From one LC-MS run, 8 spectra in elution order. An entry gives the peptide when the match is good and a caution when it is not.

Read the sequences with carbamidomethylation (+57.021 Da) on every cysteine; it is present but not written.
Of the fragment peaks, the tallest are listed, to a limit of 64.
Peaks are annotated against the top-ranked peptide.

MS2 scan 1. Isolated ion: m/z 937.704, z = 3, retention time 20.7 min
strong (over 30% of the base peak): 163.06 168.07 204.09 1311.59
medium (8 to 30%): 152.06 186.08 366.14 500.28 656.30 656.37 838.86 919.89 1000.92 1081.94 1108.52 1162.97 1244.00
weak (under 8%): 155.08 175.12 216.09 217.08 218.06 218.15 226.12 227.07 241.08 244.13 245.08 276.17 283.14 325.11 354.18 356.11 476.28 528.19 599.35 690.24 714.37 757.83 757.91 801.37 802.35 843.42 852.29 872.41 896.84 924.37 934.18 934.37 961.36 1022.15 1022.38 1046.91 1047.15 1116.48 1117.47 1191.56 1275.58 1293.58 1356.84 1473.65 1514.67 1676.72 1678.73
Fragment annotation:
175.12  y1
276.17  y2
476.28  y4
218.06  b2
168.07  HexNAc-2H2O oxonium
186.08  HexNAc-H2O oxonium
204.09  HexNAc oxonium
366.14  HexHexNAc oxonium
528.19  Hex2HexNAc oxonium
656.30  Y1++
757.83  Y2++
838.86  Y3++
919.89  Y4++
1000.92  Y5++
1108.52  Y0
1311.59  Y1
1514.67  Y2
1676.72  Y3
Possible peptides:
  GCMAN[+1702.5813]VTVTR, fairly confident, 90%
Matched intensity: 53%; Bond coverage: 4 of 9; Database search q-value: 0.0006; Measured neutral mass: 2810.090 Da

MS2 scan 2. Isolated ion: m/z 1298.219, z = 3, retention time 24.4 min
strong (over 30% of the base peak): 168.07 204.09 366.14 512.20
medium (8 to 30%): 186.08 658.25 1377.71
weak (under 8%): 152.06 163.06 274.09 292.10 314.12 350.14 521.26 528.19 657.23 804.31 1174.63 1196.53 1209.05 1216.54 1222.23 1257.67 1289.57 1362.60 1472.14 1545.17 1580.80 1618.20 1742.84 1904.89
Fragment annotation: no assignments
Possible peptides: unknown
Measured neutral mass: 3891.635 Da

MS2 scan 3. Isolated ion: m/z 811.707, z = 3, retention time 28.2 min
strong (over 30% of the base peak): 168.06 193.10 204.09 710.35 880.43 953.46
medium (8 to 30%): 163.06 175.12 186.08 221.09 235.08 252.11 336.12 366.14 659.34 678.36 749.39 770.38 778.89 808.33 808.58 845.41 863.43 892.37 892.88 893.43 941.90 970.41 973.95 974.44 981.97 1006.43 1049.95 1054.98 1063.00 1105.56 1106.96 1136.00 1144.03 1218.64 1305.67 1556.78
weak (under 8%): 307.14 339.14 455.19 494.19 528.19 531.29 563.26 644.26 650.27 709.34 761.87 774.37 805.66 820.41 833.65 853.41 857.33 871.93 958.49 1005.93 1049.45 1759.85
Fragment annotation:
175.12  y1
659.34  y5
774.37  y6
845.41  y7
958.49  y8
1105.56  y9
1218.64  y10
1305.67  y11
252.11  b2
339.14  b3
235.08  b2-NH3
880.43  b8-H2O
168.06  HexNAc-2H2O oxonium
186.08  HexNAc-H2O oxonium
204.09  HexNAc oxonium
366.14  HexHexNAc oxonium
528.19  Hex2HexNAc oxonium
778.89  Y0++
953.46  Y1+Fuc++
981.97  Y2++
1063.00  Y3++
1144.03  Y4++
1556.78  Y0
1759.85  Y1
Possible peptides:
  N[+876.3223]HSIFLADINQER, fairly confident, 90%
Matched intensity: 54%; Bond coverage: 8 of 12; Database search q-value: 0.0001; Measured neutral mass: 2432.099 Da

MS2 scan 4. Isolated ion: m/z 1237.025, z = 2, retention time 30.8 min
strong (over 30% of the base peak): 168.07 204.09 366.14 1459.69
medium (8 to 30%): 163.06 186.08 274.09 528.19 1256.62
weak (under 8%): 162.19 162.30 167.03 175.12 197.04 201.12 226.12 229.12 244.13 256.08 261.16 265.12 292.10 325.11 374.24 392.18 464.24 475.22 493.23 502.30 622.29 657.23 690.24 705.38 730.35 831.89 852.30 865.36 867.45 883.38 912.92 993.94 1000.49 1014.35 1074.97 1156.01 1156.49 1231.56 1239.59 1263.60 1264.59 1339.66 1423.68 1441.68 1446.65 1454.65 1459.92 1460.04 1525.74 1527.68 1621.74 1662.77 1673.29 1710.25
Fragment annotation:
261.16  y2
374.24  y3
502.30  y5
229.12  b2
392.18  b3
493.23  b4
883.38  b8
244.13  y2-NH3
475.22  b4-H2O
622.29  b5-H2O
201.12  a2
168.07  HexNAc-2H2O oxonium
186.08  HexNAc-H2O oxonium
204.09  HexNAc oxonium
366.14  HexHexNAc oxonium
528.19  Hex2HexNAc oxonium
730.35  Y1++
831.89  Y2++
912.92  Y3++
993.94  Y4++
1074.97  Y5++
1256.62  Y0
1459.69  Y1
1662.77  Y2
265.12  int(YT)
Possible peptides:
  DIYTFDGALNK with an N-glycan of about 1216 Da, composition not settled, fairly confident, 90%
Measured neutral mass: 2472.035 Da

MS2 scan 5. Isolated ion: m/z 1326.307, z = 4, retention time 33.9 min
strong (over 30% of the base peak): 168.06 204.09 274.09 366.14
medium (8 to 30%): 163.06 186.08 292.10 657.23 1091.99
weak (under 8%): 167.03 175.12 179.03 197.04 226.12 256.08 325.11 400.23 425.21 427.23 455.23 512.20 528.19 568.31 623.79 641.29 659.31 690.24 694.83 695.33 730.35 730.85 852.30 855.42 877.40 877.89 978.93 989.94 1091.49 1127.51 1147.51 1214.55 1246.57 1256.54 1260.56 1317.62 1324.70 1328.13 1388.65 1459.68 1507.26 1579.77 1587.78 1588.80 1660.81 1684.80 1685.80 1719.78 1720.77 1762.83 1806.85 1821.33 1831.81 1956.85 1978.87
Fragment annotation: no assignments
Possible peptides: none found
Measured neutral mass: 5301.199 Da

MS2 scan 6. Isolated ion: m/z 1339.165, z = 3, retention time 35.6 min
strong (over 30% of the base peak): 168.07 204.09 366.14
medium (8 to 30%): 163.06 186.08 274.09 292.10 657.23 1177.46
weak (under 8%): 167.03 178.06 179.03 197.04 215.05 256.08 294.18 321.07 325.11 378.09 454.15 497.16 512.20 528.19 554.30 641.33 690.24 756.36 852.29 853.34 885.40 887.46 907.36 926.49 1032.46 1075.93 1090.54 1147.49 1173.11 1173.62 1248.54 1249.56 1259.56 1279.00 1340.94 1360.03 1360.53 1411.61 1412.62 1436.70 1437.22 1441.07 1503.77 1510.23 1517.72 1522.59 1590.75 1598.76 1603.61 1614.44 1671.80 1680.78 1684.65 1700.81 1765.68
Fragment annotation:
294.18  y2
554.30  y4
641.33  y5
756.36  y6
885.40  y7
1032.46  y8
1147.49  y9
1248.54  y10
1411.61  y11
321.07  b2
378.09  b3
168.07  HexNAc-2H2O oxonium
186.08  HexNAc-H2O oxonium
204.09  HexNAc oxonium
366.14  HexHexNAc oxonium
528.19  Hex2HexNAc oxonium
1075.93  Y0++
1177.46  Y1++
1279.00  Y2++
1360.03  Y3++
1441.07  Y4++
1360.53  Y3++ isotope
Possible peptides:
  CCGFTNYTDFEDSPYFK carrying about 1865 Da of N-glycan of unsettled composition, fairly confident, 90%
Measured neutral mass: 4014.473 Da

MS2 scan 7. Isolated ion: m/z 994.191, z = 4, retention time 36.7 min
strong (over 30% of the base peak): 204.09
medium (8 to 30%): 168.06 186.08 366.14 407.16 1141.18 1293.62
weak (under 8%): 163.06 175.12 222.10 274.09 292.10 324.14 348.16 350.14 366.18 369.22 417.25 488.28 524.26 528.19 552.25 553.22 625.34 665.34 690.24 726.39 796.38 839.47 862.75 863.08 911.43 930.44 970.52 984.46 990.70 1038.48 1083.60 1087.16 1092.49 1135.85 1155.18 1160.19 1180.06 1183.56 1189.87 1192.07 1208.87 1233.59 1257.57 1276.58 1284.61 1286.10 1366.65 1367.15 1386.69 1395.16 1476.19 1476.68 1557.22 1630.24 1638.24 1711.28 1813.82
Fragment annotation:
175.12  y1
417.25  y3
488.28  y4
625.34  y5
726.39  y6
839.47  y7
970.52  y8
1083.60  y9
1386.69  y12
366.18  b3
552.25  b4
665.34  b5
796.38  b6
348.16  b3-H2O
524.26  a4
168.06  HexNAc-2H2O oxonium
186.08  HexNAc-H2O oxonium
204.09  HexNAc oxonium
366.14  HexHexNAc oxonium
528.19  Hex2HexNAc oxonium
862.75  Y1+++
911.43  Y1+Fuc+++
930.44  Y2+++
984.46  Y3+++
1038.48  Y4+++
1092.49  Y5+++
1192.07  Y0++
1293.62  Y1++
1366.65  Y1+Fuc++
1395.16  Y2++
1476.19  Y3++
1557.22  Y4++
1638.24  Y5++
324.14  int(HW)
863.08  Y1+++ isotope
1367.15  Y1+Fuc++ isotope
1476.68  Y3++ isotope
Possible peptides:
  LDHWLMSNSSELMITHALER plus an N-glycan near 1591 Da; its composition is open, fairly confident, 90%
Measured neutral mass: 3972.735 Da

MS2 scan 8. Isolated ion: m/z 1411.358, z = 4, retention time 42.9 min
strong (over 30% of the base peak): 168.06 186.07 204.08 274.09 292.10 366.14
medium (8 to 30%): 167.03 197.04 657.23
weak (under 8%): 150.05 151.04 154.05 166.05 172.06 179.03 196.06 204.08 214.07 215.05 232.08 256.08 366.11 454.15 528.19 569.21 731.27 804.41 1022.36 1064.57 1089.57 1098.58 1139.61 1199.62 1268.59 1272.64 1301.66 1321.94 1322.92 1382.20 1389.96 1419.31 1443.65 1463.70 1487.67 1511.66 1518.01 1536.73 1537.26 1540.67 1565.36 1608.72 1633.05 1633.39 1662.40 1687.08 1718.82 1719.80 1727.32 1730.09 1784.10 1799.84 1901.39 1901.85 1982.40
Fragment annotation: no assignments
Possible peptides: none found
Measured neutral mass: 5641.403 Da

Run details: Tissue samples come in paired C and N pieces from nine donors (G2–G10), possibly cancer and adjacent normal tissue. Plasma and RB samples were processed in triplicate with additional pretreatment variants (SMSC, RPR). Proteins digested either in solution (ISD) or by protein aggregation capture (PAC); optional plasma pretreatments coded SMSC and RPR; LC-MS/MS proteomics. The proteins had been digested by trypsin. Tandem mass spectra were obtained by HCD.